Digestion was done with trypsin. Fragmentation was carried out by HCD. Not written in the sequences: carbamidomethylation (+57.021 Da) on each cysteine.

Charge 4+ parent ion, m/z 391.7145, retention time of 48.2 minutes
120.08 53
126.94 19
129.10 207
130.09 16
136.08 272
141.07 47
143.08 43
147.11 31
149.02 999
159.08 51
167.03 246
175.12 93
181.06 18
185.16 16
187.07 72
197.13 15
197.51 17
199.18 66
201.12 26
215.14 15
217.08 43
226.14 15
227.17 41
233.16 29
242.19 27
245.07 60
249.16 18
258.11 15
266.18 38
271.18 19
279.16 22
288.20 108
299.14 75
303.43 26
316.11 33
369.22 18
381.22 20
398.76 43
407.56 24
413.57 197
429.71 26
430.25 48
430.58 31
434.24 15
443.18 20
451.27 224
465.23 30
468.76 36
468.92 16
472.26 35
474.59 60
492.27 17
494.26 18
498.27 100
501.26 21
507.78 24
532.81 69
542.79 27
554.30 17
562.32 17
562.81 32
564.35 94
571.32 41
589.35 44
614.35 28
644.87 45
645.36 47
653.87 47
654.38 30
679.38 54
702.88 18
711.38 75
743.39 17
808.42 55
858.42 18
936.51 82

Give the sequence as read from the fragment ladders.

Given a precursor m/z of 391.7145 and a charge of 4+, the neutral mass equals 1562.829 Da.

y series, read from the C-terminus, starting from water plus a proton (19.018):
y1 175.12: +156.10 = R
y2 288.20: +113.08 = L/I
y3 451.27: +163.07 = Y
y4 564.35: +113.08 = L/I
y5 679.38: +115.03 = D
y6 808.42: +129.04 = E
y7 936.51: +128.09 = K
MH+ minus the last y ion: 627.33 = unidentified residues

b series (read from the N-terminus; start 1.007, a proton):
b2 143.08: +142.07 = possibly A + A
b3 258.11: +115.03 = D

b 258.11 plus y 936.51 differs from the neutral mass plus two protons by 370.22 = unidentified residues

Combined: (142.07 Da)D(370.22 Da)KEDLYLR. These steps give only the mass of each gap. Any L could be I.

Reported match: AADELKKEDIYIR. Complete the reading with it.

- AA: calculated 142.074, observed 142.07
- ELK: calculated 370.222, observed 370.22
Total: 1562.830 Da calculated, 1562.829 Da from the precursor.

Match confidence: firm
Peak labels:
Imm-Y: 136.08
b2: 143.08
y1: 175.12
y3^2: 226.14
b3: 258.11
y2-NH3: 271.18
y2: 288.20
int(ADE): 316.11
y3-NH3: 434.24
y3: 451.27
y7^2: 468.76
y11^3: 474.59
y12^3: 498.27
y8^2: 532.81
y4: 564.35
y9^2: 589.35
y10-H2O^2: 644.87
y10-NH3^2: 645.36
y10^2: 653.87
y5: 679.38
y11-NH3^2: 702.88
y11^2: 711.38
y6: 808.42
y7: 936.51